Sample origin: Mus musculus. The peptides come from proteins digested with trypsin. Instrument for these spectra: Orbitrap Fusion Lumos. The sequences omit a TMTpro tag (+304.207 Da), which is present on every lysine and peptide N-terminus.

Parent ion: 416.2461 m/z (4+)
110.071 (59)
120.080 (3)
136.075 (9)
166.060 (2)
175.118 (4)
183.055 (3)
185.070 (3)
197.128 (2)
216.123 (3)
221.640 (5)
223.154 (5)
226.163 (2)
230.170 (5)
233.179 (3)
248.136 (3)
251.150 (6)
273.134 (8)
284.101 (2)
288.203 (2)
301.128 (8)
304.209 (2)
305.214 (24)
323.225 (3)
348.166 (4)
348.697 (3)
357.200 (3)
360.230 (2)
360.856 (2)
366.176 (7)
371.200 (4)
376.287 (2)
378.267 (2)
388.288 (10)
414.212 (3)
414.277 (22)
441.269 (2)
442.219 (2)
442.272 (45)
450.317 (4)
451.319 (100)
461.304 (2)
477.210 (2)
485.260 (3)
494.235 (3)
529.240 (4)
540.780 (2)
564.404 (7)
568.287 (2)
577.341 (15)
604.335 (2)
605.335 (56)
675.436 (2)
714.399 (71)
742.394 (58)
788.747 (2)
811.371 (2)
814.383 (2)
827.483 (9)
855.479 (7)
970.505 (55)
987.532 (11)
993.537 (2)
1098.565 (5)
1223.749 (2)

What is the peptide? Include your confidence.
HYHIDQLK (confidence 0.99)

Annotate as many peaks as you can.
451.319 (y(1)), 226.163 (y(1)²⁺), 564.404 (y(2)), 442.272 (b(1)), 221.640 (b(1)²⁺), 605.335 (b(2)), 742.394 (b(3)), 248.136 (b(3)³⁺), 855.479 (b(4)), 970.505 (b(5)), 1098.565 (b(6)), 675.436 (y(3)-NH3), 540.780 (b(6)-H2O²⁺), 414.277 (a(1)), 577.341 (a(2)), 714.399 (a(3)), 827.483 (a(4)), 223.154 (int HI-CO), 251.150 (int HI), 273.134 (int YH-CO), 301.128 (int YH), 366.176 (int HID), 414.212 (int YHI), 494.235 (int HIDQ), 529.240 (int YHID), 110.071 (H immonium), 136.075 (Y immonium), 305.214 (whole tag)

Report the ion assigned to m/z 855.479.
The ion b(4) accounts for m/z 855.479: the first 4 residues (HYHI), charge 1+.